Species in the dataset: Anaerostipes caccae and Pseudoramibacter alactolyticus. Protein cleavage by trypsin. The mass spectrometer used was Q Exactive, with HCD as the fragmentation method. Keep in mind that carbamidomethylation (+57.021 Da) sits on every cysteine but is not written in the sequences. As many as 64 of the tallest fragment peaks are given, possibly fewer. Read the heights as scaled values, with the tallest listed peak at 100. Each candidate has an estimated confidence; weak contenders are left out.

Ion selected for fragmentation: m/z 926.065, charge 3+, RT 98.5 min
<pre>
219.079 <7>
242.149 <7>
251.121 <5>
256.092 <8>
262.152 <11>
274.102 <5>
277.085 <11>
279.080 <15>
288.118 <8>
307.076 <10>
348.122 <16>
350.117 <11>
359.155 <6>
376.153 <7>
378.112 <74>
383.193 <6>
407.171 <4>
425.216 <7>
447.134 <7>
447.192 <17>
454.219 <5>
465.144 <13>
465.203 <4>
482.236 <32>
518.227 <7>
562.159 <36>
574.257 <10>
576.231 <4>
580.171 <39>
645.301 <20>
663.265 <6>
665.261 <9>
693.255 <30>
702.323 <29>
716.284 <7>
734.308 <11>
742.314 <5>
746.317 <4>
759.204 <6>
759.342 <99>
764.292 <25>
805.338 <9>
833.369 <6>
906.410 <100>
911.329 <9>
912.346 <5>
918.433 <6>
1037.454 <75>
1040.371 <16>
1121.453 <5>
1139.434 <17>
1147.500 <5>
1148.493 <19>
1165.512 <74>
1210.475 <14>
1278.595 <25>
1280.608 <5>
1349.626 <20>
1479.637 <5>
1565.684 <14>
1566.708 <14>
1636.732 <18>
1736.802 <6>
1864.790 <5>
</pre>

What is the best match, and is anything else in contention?
CYASDIAMEVASEAIQMFGGYGYSR [high, 90%]

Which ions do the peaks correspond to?
ion	m/z
internal IQ	242.149
internal ASD-H2O	256.092
y2	262.152
internal ASD	274.102
internal ASE	288.118
internal ASEA	359.155
y3	425.216
y4-NH3	465.203
y4	482.236
y10-H2O^2	574.257
y5	645.301
y6	702.323
y7-NH3	742.314
y7	759.342
y8	906.410
b8	912.346
y9	1037.454
y10-H2O	1147.500
y10-NH3	1148.493
y10	1165.512
y11	1278.595
y12	1349.626
y14	1565.684
y15	1636.732

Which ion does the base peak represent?
m/z 906.410 represents y8, namely the last 8 residues (FGGYGYSR), charge 1+.